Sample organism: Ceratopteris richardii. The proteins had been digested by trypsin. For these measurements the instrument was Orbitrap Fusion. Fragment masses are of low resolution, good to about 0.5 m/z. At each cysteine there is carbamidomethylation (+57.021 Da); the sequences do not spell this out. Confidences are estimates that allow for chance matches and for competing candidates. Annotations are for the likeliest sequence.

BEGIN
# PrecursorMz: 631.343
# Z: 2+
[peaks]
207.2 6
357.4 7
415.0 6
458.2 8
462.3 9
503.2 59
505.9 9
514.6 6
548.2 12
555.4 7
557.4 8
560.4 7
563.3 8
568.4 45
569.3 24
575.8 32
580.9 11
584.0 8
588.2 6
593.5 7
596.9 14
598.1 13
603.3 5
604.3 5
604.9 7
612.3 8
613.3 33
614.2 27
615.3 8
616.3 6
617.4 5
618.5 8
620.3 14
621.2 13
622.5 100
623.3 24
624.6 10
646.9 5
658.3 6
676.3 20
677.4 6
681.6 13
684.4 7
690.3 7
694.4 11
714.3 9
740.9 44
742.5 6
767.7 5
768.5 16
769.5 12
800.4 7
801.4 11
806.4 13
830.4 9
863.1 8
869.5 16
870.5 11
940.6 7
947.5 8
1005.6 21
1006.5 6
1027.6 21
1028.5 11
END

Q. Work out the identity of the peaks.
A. a2 207.2, y3 357.4, b6-H2O 563.3, y5 568.4, precursor-H2O++ 622.5, b7-H2O 676.3, b7-H2O iso1 677.4, y6 681.6, b7 694.4, y7 768.5, y8 869.5, y8 iso1 870.5, y9 940.6, y10 1027.6, y10 iso1 1028.5

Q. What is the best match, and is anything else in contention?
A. SFSATSIPNPLK
Match probability: 99%

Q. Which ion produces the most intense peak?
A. Ion: precursor-H2O++. m/z: 622.5. Corresponds to the whole peptide after loss of water.